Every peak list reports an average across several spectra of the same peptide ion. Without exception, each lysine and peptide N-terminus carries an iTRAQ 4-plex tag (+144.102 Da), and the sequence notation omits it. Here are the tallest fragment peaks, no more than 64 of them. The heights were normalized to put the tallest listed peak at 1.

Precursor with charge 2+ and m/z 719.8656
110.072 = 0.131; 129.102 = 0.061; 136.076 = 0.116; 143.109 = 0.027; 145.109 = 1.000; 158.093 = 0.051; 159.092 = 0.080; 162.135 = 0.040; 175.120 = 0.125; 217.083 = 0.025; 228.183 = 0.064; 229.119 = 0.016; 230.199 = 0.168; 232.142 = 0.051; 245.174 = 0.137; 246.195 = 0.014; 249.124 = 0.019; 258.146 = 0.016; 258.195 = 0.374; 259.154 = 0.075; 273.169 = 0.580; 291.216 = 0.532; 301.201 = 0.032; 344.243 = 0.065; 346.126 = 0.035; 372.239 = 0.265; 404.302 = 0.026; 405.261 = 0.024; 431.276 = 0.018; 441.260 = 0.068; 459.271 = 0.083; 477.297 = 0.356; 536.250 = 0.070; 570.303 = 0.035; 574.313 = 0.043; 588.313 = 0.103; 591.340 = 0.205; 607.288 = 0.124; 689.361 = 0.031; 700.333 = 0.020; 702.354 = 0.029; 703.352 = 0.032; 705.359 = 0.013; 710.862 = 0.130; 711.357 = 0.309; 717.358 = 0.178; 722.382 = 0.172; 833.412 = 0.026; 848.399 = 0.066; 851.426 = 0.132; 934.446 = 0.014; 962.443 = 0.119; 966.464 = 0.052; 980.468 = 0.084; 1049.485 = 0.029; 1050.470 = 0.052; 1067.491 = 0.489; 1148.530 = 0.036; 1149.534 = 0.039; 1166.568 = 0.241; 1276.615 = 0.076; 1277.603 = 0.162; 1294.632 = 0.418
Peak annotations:
- intact tag, 145.109
- immonium W, 159.092
- internal-SE, 217.083
- a1, 245.174
- b1, 273.169
- y1, 291.216
- a2, 344.243
- internal-SEE, 346.126
- b2, 372.239
- a3, 431.276
- b3-H2O, 441.260
- b3, 459.271
- y2, 477.297
- b4-H2O, 570.303
- y3-NH3, 574.313
- b4, 588.313
- y3, 591.340
- a5, 689.361
- b5-NH3, 700.333
- y4-NH3, 705.359
- precursor-H2O++, 710.862
- precursor-NH3++, 711.357
- b5, 717.358
- y4, 722.382
- y5-H2O, 833.412
- b6, 848.399
- y5, 851.426
- a7, 934.446
- b7, 962.443
- y6, 980.468
- y7-H2O, 1049.485
- y7-NH3, 1050.470
- y7, 1067.491
- b8, 1148.530
- y8-NH3, 1149.534
- y8, 1166.568
Proposed sequence: QVSEEMNWK
Confidence: near certain, 99%
Competing matches: none found
Mods: only the fixed ones | Molecular formula: C57[13C]6H99N15[15N]2O19S | Calculated monoisotopic mass: 1437.7166 Da | Intensity explained: 71% | Backbone bonds with an ion: 8 of 8 | Order taken from the database: none

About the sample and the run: Derived from Plasmodium falciparum. The technique used to fragment the peptides was HCD.